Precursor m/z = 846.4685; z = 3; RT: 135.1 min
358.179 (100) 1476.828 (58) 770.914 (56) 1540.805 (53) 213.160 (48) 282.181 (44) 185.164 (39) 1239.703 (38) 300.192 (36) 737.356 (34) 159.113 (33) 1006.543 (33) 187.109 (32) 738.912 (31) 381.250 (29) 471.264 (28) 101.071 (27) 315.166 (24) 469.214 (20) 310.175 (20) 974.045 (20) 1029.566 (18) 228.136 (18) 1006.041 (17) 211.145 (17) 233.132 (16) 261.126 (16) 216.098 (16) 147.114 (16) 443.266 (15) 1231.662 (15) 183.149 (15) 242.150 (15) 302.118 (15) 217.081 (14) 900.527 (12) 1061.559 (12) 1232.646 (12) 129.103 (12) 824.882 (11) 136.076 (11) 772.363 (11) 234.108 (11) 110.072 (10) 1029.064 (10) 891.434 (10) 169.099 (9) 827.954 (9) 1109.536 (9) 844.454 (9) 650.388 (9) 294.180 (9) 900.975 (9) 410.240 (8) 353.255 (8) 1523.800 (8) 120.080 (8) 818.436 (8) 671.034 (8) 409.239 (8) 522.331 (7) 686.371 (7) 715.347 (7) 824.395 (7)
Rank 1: LVSVQPIM(+15.99)IPGM(+15.99)PLEHLQLVYK
Confidence in the match: 98%
Could also be: none in contention
Bonds covered: 13 of 21; Protein: Inner membrane mitoribosome receptor MBA1, mitochondrial (MBA1, P38300); Residues: 176-197; Taxon: Saccharomyces cerevisiae; Stretches of unproven order: L1-V2, V4-Q5, P6-I7, M8-I9, P10-M12, P13-L14, H16-L17
Ions assigned:
358.179 (100)[int(PIM(+15.99))] 1476.828 (58)[y13-CH4SO] 770.914 (56)[y13^2+] 1540.805 (53)[y13] 213.160 (48)[b2] 282.181 (44)[b3-H2O] 185.164 (39)[a2] 1239.703 (38)[y10] 300.192 (36)[b3] 737.356 (34)[unknown] 159.113 (33)[unknown] 1006.543 (33)[y17^2+ M+1] 187.109 (32)[unknown] 738.912 (31)[y13-CH4SO^2+] 381.250 (29)[b4-H2O] 471.264 (28)[int(PIM(+15.99)I)] 101.071 (27)[imm Q] 315.166 (24)[int(SVQ)] 469.214 (20)[unknown] 310.175 (20)[y2] 974.045 (20)[y17-CH4SO^2+] 1029.566 (18)[y8] 228.136 (18)[unknown] 1006.041 (17)[y17^2+] 211.145 (17)[unknown] 233.132 (16)[unknown] 261.126 (16)[unknown] 216.098 (16)[unknown] 147.114 (16)[y1] 443.266 (15)[unknown] 1231.662 (15)[unknown] 183.149 (15)[unknown] 242.150 (15)[unknown] 302.118 (15)[int(PGM(+15.99))] 217.081 (14)[unknown] 900.527 (12)[y7] 1061.559 (12)[y18-NH3^2+] 1232.646 (12)[unknown] 129.103 (12)[y1-H2O] 824.882 (11)[unknown] 136.076 (11)[imm Y] 772.363 (11)[unknown] 234.108 (11)[unknown] 110.072 (10)[imm H] 1029.064 (10)[unknown] 891.434 (10)[unknown] 169.099 (9)[unknown] 827.954 (9)[unknown] 1109.536 (9)[unknown] 844.454 (9)[unknown] 650.388 (9)[y5] 294.180 (9)[unknown] 900.975 (9)[y15^2+] 410.240 (8)[unknown] 353.255 (8)[unknown] 1523.800 (8)[y13-NH3] 120.080 (8)[unknown] 818.436 (8)[y14-H2O^2+] 671.034 (8)[unknown] 409.239 (8)[y3] 522.331 (7)[y4] 686.371 (7)[unknown] 715.347 (7)[unknown] 824.395 (7)[unknown]

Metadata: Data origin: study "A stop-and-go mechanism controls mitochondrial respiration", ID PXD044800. Species of origin: Saccharomyces cerevisiae. Recorded for this sample: material: mitochondria. The proteins underwent trypsin digestion. The instrument was Orbitrap Exploris 480.